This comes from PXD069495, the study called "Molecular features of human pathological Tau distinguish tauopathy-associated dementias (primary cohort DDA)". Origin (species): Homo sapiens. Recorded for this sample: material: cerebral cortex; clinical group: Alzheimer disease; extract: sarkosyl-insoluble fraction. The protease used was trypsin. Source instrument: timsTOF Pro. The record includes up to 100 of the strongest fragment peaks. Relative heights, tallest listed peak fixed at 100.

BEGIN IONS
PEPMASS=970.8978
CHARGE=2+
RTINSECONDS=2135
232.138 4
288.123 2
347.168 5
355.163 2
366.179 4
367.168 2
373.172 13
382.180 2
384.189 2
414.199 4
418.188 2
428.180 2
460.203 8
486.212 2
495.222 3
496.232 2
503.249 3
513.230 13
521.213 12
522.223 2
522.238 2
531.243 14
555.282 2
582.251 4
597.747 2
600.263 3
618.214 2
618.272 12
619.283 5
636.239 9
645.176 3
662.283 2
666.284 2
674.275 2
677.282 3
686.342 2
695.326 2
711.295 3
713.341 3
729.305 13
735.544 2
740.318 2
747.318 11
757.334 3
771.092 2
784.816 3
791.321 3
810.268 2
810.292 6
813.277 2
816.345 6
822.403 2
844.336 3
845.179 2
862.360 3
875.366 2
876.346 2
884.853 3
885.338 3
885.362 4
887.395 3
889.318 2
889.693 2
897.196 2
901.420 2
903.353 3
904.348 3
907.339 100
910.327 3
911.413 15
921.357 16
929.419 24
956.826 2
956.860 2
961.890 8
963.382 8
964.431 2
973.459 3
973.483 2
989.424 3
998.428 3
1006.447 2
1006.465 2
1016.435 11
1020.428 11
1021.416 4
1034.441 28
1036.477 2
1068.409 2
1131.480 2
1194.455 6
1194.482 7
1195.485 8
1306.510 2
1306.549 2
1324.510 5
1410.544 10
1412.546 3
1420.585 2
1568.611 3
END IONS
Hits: {"ATAESASEC[Propionamide]LPC[Propionamide]DC[Propionamide]N[Deamidated]GR": "60%", "ATAESASEC[Propionamide]LPC[Propionamide]DC[Propionamide]NGR[Deamidated]": "40%"}
Localization is not certain.
Source protein: Laminin subunit gamma-1 (LAMC1, P11047) | Protein positions: 331-347 | Taxon: Homo sapiens | Measured neutral mass: 1939.781 Da
What each peak is for the first candidate:
232.14	y2
347.17	y3
521.21	y4
636.24	y5
810.29	y6
907.34	y7
1020.43	y8
1194.48	y9
597.75	y9++
1410.54	y11
1568.61	y13
784.82	y13++
884.85	y15++
373.17	b4
460.20	b5
531.24	b6
618.27	b7
747.32	b8
921.36	b9
1034.44	b10
1131.48	b11
1420.59	b13
889.32	y7-H2O
1306.51	y10-NH3
876.35	y15-NH3++
355.16	b4-H2O
513.23	b6-H2O
600.26	b7-H2O
729.31	b8-H2O
903.35	b9-H2O
1016.44	b10-H2O
503.25	a6
1006.45	a10
961.89	p-H2O++
885.36	y15++ iso1
1195.49	y9 iso1